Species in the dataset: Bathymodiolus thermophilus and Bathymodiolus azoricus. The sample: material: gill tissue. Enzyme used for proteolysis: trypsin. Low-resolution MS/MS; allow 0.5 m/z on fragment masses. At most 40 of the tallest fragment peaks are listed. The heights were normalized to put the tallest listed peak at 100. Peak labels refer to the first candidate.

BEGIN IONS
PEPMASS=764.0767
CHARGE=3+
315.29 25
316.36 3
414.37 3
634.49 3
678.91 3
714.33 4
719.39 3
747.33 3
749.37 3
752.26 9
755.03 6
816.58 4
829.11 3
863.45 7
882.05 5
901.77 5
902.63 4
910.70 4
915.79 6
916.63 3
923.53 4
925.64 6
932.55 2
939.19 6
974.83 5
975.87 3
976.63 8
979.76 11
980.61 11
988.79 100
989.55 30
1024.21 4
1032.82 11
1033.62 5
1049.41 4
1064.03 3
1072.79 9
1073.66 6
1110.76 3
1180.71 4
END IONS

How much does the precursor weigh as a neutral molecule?
2289.208 Da, obtained as 3 × (m/z − 1.00728).

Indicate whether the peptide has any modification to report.
None to report.

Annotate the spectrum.
* 315.29 = y3
* 414.37 = y4
* 634.49 = y6
* 749.37 = y7
* 863.45 = y8
* 1049.41 = y10
* 1180.71 = y11
* 752.26 = y14++
* 816.58 = y15++
* 882.05 = y16++
* 925.64 = y17++
* 1032.82 = y19++
* 1110.76 = b10
* 678.91 = b12++
* 829.11 = b15++
* 910.70 = b16++
* 939.19 = b17++
* 988.79 = b18++
* 1072.79 = b20++
* 979.76 = b18-H2O++ or b9-H2O

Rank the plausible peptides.
LLITSMKPIIMDANDYGVPAK
Confidence: confident, 99%

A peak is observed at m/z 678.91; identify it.
The annotation at m/z 678.91 is b12++, which stands for the first 12 residues (LLITSMKPIIMD), charge 2+.

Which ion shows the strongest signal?
The peak at m/z 988.79 comes from b18++, that is, the first 18 residues (LLITSMKPIIMDANDYGV), charge 2+.

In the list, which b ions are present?
b10, b12, b15, b16, b17, b18 and b20.